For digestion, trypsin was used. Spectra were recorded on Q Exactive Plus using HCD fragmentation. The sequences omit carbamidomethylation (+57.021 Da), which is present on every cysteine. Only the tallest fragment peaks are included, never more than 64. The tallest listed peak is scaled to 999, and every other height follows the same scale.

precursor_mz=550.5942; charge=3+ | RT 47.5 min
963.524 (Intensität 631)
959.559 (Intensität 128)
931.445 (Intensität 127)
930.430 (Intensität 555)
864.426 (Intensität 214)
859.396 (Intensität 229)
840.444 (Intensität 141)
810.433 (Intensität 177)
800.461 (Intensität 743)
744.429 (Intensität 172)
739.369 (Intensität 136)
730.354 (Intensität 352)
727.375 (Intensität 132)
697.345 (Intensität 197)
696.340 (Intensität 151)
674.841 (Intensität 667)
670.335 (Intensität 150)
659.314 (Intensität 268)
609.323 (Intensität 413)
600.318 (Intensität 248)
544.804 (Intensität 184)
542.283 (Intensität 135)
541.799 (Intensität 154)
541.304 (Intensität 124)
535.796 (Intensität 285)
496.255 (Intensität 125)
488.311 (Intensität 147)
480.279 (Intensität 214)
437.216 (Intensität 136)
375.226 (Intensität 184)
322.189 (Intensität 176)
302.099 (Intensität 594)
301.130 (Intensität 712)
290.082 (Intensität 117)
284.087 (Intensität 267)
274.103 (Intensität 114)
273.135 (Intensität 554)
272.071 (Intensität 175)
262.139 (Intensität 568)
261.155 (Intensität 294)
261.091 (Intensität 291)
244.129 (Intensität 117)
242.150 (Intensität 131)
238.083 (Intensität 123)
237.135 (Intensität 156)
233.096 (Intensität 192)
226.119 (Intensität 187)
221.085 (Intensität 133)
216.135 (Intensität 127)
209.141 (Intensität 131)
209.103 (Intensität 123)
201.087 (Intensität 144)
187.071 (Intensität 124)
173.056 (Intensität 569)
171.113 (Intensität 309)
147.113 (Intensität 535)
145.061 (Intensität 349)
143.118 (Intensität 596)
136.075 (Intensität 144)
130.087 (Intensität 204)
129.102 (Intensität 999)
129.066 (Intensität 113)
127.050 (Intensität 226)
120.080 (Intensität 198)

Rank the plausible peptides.
DGEMEESKQQLIDK
P(correct): 99%

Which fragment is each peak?
ion	m/z
y1-H2O	129.102
y1-NH3	130.087
a2	145.061
y1	147.113
b2	173.056
y2-H2O	244.129
y2	262.139
a3	274.103
b3-H2O	284.087
b3	302.099
y3	375.226
y8^2	480.279
y4	488.311
y9-H2O^2	535.796
y9^2	544.804
y10-H2O^2	600.318
y10^2	609.323
y11^2	674.841
y12-H2O^2	730.354
y12^2	739.369
y6	744.429
y8	959.559

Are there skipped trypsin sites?
The enzyme failed to cut after K8, giving a count of 1.

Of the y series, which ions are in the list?
y1, y2, y3, y4, y6, y8, y9, y10, y11 and y12.